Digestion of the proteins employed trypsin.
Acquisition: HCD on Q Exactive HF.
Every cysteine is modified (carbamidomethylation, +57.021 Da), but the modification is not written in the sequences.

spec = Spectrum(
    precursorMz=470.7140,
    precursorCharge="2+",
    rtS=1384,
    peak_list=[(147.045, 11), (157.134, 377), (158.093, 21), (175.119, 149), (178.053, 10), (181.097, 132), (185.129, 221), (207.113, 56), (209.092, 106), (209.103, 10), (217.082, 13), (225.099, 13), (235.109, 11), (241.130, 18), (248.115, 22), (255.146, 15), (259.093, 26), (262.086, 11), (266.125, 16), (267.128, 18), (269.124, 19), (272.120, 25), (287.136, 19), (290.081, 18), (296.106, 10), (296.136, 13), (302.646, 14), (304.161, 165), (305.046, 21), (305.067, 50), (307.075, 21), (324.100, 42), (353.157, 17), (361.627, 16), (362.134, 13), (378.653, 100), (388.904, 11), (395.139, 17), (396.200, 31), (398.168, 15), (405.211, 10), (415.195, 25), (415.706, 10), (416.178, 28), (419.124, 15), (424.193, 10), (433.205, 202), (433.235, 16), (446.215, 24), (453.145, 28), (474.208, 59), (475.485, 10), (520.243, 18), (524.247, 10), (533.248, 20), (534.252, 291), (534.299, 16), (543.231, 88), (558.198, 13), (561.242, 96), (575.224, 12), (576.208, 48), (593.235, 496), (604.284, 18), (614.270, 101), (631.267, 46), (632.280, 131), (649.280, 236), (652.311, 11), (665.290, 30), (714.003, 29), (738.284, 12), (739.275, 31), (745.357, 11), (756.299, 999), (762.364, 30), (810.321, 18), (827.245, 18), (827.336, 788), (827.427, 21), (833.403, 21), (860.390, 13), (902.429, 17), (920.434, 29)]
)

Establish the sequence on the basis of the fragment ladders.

The precursor m/z of 470.7140 at charge 2+ translates to a neutral mass of 939.413 Da.

y series, read from the C-terminus, starting from water plus a proton (19.018):
y1 175.119: +156.101 = R
y2 304.161: +129.042 = E
y3 433.205: +129.044 = E
y4 593.235: +160.030 = C(+57.02)
y5 756.299: +163.064 = Y
y6 827.336: +71.037 = A
Final y -> MH+: 113.08 = L/I

Matched peptide: IAYCEER. Calculated mass: 939.412 Da. The mass differences alone cannot distinguish L from I.

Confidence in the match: 0.99
What each peak is: 756.299: y5 | 827.336: y6 | 593.235: y4 | 157.134: a2 | 185.129: b2 | 433.205: y3 | 304.161: y2 | 175.119: y1 | 378.653: y5++ | 207.113: internal AY-CO | 576.208: y4-NH3 | 324.100: internal YC | 739.275: y5-NH3 | 453.145: internal YCE | 416.178: y3-NH3 | 259.093: internal EE | 415.195: y3-H2O | 158.093: y1-NH3 | 287.136: y2-NH3 | 290.081: internal CE | 395.139: internal AYC | 419.124: internal CEE | 575.224: y4-H2O | 738.284: y5-H2O | 262.086: internal CE-CO | 235.109: internal AY | 296.106: internal YC-CO